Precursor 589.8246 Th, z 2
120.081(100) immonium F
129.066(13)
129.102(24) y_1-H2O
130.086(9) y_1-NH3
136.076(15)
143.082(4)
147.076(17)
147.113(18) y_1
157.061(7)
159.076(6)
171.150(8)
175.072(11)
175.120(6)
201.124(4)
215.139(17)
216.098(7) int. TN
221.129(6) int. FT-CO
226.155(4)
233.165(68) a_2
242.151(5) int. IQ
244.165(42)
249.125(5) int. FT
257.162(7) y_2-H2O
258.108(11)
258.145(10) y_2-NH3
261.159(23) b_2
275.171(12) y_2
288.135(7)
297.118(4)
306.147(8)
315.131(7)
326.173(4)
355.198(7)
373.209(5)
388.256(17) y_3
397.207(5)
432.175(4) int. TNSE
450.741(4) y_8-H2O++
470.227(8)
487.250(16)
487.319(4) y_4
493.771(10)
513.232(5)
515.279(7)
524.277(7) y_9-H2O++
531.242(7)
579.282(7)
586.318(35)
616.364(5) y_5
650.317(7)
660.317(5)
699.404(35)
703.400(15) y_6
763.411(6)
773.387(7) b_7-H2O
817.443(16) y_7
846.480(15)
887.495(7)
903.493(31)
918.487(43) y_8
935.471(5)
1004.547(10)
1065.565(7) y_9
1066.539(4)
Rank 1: LFTNSEVIQK
Confidence: 0.99
Calculated monoisotopic mass: 1177.6343 Da; Mass error: +0.3 ppm; Bond coverage: 9 of 9; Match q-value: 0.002; Measured neutral mass: 1177.635 Da

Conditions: Protein digestion was performed with trypsin. The instrument used was Q Exactive HF.